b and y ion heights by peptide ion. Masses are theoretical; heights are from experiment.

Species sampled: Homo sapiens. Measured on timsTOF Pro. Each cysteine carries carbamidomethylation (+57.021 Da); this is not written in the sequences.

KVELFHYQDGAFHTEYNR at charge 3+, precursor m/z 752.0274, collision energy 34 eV
357.213 <18> b3
410.191 <41> y6++
452.225 <40> y3
470.297 <11> b4
581.268 <51> y4
609.301 <55> b10++
617.366 <30> b5
669.297 <28> y11++
682.315 <100> y5
718.354 <63> b12++
750.829 <27> y12++
754.425 <23> b6
819.358 <26> y13++
819.374 <28> y6
892.892 <34> y14++
917.488 <11> b7
949.434 <13> y15++
966.443 <24> y7
1013.956 <42> y16++
1045.547 <18> b8
1063.490 <38> y17++
1160.573 <23> b9
1209.528 <21> y10
1217.595 <18> b10
1288.632 <17> b11

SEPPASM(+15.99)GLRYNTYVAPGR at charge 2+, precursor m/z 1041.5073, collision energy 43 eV
662.362 <68> y6
886.398 <78> b9
1040.516 <63> y9
1042.499 <100> b10
1205.562 <60> b11
1420.653 <20> b13

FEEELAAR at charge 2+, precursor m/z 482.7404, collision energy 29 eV
430.277 <46> y4
559.320 <97> y5
648.288 <82> b5
688.362 <100> y6
817.405 <60> y7

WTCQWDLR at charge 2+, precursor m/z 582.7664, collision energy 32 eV
288.203 <33> y2
403.230 <25> y3
576.224 <35> b4
589.309 <39> y4
717.368 <38> y5
877.330 <31> b6
877.398 <100> y6
978.446 <57> y7
990.414 <16> b7

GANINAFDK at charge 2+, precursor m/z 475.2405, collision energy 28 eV
243.109 <100> b3
409.208 <52> y3
480.245 <49> y4
594.288 <53> y5
707.372 <84> y6
821.415 <32> y7

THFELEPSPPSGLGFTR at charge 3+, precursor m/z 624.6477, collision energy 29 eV
386.182 <100> b3
466.253 <72> y9++
593.341 <37> y5
628.309 <60> b5
737.394 <50> y7
757.352 <71> b6
834.447 <31> y8
931.500 <21> y9
941.436 <49> b8

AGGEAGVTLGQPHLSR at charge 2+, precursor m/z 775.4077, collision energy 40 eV
186.087 <100> b3
262.151 <40> y2
315.130 <42> b4
386.167 <33> b5
443.188 <47> b6
512.294 <24> y4
542.257 <31> b7
609.347 <43> y5
643.305 <31> b8
737.405 <30> y6
756.389 <25> b9
794.427 <74> y7
813.410 <17> b10
907.511 <36> y8
941.469 <28> b11
1008.559 <95> y9
1038.521 <29> b12
1107.627 <20> y10
1164.648 <35> y11
1235.686 <33> y12
1375.696 <28> b15
1421.750 <16> y14

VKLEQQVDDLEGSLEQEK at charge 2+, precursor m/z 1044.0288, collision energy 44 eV
228.171 <95> b2
470.297 <54> b4
726.414 <18> b6
733.373 <30> y6
790.394 <100> y7
825.483 <57> b7
919.437 <38> y8
940.510 <53> b8
1032.521 <34> y9
1354.685 <7> b12
1361.643 <69> y12

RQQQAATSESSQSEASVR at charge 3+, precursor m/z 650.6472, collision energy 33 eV
306.664 <67> b5++
392.707 <100> b7++
432.257 <45> y4
541.284 <64> b4
544.260 <49> b10++
612.321 <60> b5
648.331 <71> y6
683.358 <62> b6
705.329 <47> y14++
776.390 <50> y7
784.406 <34> b7
863.422 <54> y8
871.438 <34> b8
950.454 <54> y9
1000.481 <46> b9
1079.496 <35> y10
1087.513 <22> b10
1267.576 <14> y12

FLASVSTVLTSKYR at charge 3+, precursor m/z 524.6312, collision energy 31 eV
261.160 <19> b2
338.182 <11> y2
384.224 <18> y6++
433.758 <23> y7++
466.277 <25> y3
527.798 <25> y9++
553.309 <17> y4
577.332 <19> y10++
605.329 <13> b6
620.848 <55> y11++
654.357 <50> y5
656.367 <21> y12++
706.377 <12> b7
767.441 <100> y6
866.509 <30> y7
967.557 <27> y8
1019.577 <11> b10
1054.589 <31> y9
1153.658 <7> y10
1240.690 <11> y11
1311.727 <7> y12

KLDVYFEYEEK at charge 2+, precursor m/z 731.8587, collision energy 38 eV
276.155 <62> y2
357.213 <58> b3
405.198 <81> y3
456.282 <77> b4
568.261 <64> y4
619.345 <93> b5
844.372 <100> y6
895.456 <63> b7
1007.436 <48> y7
1058.519 <35> b8
1106.504 <70> y8
1187.562 <91> b9
1221.531 <94> y9